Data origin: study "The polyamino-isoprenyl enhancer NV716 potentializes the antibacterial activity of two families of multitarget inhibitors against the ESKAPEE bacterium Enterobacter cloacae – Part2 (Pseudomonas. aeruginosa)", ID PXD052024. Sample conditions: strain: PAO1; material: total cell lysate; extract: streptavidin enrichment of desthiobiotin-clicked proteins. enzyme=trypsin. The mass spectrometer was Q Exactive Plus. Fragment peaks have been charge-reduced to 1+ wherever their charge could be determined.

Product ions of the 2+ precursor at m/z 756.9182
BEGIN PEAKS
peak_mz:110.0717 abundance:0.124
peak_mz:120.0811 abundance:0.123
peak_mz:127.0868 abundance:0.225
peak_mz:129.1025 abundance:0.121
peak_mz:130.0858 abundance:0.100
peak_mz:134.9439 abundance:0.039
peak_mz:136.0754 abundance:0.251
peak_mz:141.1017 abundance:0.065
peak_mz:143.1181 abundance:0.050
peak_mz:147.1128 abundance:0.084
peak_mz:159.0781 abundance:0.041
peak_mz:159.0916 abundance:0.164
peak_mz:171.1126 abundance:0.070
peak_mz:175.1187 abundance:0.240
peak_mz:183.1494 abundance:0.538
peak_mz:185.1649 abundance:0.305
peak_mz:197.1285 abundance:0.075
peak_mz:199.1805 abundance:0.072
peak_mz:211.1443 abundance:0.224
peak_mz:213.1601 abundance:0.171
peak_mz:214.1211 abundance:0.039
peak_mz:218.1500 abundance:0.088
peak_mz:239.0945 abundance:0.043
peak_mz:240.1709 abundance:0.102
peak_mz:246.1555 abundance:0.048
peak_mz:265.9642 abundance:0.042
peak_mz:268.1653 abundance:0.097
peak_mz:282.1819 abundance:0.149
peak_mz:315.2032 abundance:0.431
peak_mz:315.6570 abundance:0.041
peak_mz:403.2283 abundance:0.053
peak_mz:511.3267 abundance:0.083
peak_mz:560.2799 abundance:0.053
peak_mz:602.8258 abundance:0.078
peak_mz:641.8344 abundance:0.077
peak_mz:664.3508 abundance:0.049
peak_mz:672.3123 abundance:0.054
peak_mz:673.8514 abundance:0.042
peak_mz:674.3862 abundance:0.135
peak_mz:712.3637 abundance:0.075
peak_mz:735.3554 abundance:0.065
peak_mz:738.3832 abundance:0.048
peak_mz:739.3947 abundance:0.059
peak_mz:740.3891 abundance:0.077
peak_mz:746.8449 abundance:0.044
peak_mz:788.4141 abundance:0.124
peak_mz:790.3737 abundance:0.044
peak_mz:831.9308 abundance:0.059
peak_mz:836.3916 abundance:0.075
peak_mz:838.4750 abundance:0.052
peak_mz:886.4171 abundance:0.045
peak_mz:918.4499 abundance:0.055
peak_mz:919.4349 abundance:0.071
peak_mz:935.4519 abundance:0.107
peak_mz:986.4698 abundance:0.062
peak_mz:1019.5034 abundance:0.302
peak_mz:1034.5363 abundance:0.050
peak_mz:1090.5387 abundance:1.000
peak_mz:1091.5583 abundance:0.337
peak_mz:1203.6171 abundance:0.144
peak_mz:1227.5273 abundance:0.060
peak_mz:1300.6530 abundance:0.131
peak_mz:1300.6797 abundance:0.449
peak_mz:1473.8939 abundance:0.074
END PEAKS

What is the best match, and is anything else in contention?
VLPIATEDYPVPAK
P(correct): 99%

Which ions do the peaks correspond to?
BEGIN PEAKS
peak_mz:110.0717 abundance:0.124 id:?
peak_mz:120.0811 abundance:0.123 id:?
peak_mz:127.0868 abundance:0.225 id:?
peak_mz:129.1025 abundance:0.121 id:y1-H2O
peak_mz:130.0858 abundance:0.100 id:y1-NH3
peak_mz:134.9439 abundance:0.039 id:?
peak_mz:136.0754 abundance:0.251 id:imm. Y
peak_mz:141.1017 abundance:0.065 id:?
peak_mz:143.1181 abundance:0.050 id:?
peak_mz:147.1128 abundance:0.084 id:y1
peak_mz:159.0781 abundance:0.041 id:?
peak_mz:159.0916 abundance:0.164 id:?
peak_mz:171.1126 abundance:0.070 id:?
peak_mz:175.1187 abundance:0.240 id:?
peak_mz:183.1494 abundance:0.538 id:int LP-CO
peak_mz:185.1649 abundance:0.305 id:a2
peak_mz:197.1285 abundance:0.075 id:int PV
peak_mz:199.1805 abundance:0.072 id:?
peak_mz:211.1443 abundance:0.224 id:int LP
peak_mz:213.1601 abundance:0.171 id:b2
peak_mz:214.1211 abundance:0.039 id:?
peak_mz:218.1500 abundance:0.088 id:y2
peak_mz:239.0945 abundance:0.043 id:?
peak_mz:240.1709 abundance:0.102 id:?
peak_mz:246.1555 abundance:0.048 id:?
peak_mz:265.9642 abundance:0.042 id:?
peak_mz:268.1653 abundance:0.097 id:int VPA
peak_mz:282.1819 abundance:0.149 id:int PIA
peak_mz:315.2032 abundance:0.431 id:y3
peak_mz:315.6570 abundance:0.041 id:?
peak_mz:403.2283 abundance:0.053 id:?
peak_mz:511.3267 abundance:0.083 id:y5
peak_mz:560.2799 abundance:0.053 id:?
peak_mz:602.8258 abundance:0.078 id:?
peak_mz:641.8344 abundance:0.077 id:y12-H2O++
peak_mz:664.3508 abundance:0.049 id:?
peak_mz:672.3123 abundance:0.054 id:?
peak_mz:673.8514 abundance:0.042 id:?
peak_mz:674.3862 abundance:0.135 id:y6
peak_mz:712.3637 abundance:0.075 id:?
peak_mz:735.3554 abundance:0.065 id:?
peak_mz:738.3832 abundance:0.048 id:?
peak_mz:739.3947 abundance:0.059 id:?
peak_mz:740.3891 abundance:0.077 id:?
peak_mz:746.8449 abundance:0.044 id:?
peak_mz:788.4141 abundance:0.124 id:?
peak_mz:790.3737 abundance:0.044 id:?
peak_mz:831.9308 abundance:0.059 id:?
peak_mz:836.3916 abundance:0.075 id:?
peak_mz:838.4750 abundance:0.052 id:?
peak_mz:886.4171 abundance:0.045 id:?
peak_mz:918.4499 abundance:0.055 id:y8
peak_mz:919.4349 abundance:0.071 id:?
peak_mz:935.4519 abundance:0.107 id:?
peak_mz:986.4698 abundance:0.062 id:?
peak_mz:1019.5034 abundance:0.302 id:y9
peak_mz:1034.5363 abundance:0.050 id:?
peak_mz:1090.5387 abundance:1.000 id:y10
peak_mz:1091.5583 abundance:0.337 id:?
peak_mz:1203.6171 abundance:0.144 id:y11
peak_mz:1227.5273 abundance:0.060 id:?
peak_mz:1300.6530 abundance:0.131 id:?
peak_mz:1300.6797 abundance:0.449 id:y12
peak_mz:1473.8939 abundance:0.074 id:?
END PEAKS

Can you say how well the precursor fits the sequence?
The calculated value is m/z 756.9190, and the resulting error is -1.1 ppm.

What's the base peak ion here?
m/z: 1090.5387 | Ion: y10 | Description: the last 10 residues (ATEDYPVPAK), charge 1+

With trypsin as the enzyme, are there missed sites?
There are none.

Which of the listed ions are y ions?
y1, y2, y3, y5, y6, y8, y9, y10, y11 and y12.